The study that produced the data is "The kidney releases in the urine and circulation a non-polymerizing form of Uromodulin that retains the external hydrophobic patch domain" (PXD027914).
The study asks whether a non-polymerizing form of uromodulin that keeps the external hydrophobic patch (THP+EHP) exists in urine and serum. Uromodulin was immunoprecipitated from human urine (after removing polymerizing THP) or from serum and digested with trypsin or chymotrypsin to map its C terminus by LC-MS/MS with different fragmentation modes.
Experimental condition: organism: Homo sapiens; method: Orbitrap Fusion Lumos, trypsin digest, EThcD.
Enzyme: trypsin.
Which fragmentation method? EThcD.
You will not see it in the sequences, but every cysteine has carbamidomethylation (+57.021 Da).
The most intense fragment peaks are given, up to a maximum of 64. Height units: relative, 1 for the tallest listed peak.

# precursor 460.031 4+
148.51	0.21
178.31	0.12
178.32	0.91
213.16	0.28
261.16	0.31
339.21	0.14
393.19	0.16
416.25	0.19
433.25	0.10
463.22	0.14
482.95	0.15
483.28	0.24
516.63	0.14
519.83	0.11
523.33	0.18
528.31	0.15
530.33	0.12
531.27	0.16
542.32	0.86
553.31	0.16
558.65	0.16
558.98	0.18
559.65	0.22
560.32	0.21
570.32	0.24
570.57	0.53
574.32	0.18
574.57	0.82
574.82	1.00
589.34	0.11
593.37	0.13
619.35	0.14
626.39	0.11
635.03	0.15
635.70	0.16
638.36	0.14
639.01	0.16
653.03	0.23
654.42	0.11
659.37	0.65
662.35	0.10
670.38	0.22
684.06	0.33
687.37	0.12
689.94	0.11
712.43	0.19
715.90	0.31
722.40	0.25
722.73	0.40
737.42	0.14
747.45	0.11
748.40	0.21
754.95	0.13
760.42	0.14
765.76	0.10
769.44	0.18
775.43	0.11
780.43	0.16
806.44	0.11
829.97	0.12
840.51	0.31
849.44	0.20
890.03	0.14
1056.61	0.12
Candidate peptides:
* VLADDRLVVGGLNLVKR | near certain
Modified residues: none; Chemical formula: C81H145N25O23; Monoisotopic mass: 1836.0945 Da; Bond coverage: 9 of 16; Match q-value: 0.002; Residues whose order the peaks leave open: V1-L2, G11-N13, L14-R17
Peak annotations: [(213.16, "b2+"), (416.25, "c4+"), (519.83, "z10++"), (528.31, "c10++"), (531.27, "c5+"), (542.32, "y15+++"), (654.42, "z12++"), (670.38, "c13++"), (687.37, "c6+"), (769.44, "z14++"), (840.51, "z8+")]